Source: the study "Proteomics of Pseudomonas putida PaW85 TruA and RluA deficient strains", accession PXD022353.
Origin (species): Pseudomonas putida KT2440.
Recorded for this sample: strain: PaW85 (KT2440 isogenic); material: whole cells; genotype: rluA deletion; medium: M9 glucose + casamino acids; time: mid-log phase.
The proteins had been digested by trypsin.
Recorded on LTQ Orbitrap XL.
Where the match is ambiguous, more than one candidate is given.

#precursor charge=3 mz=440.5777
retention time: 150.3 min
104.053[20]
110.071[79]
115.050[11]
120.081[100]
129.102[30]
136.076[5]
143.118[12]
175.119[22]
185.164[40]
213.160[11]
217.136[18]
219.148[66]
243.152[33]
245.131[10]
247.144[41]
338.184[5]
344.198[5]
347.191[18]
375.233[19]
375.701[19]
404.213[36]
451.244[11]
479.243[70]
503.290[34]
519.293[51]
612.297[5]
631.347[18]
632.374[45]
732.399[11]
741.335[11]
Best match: LVMLMTGAQSIR [99%]
Modified residues: none
Molecular formula: C56H102N16O16S2
Intensity explained: 21%
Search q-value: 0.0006
Species: Pseudomonas putida
Stretches of unproven order: L1-V2, L4-M5, G7-A8, S10-I11
Marked peaks: y1 (175.12) | y3 (375.23) | y4 (503.29) | y6 (631.35) | y7 (732.40) | b2 (213.16) | b3 (344.20) | a2 (185.16) | immonium M (104.05)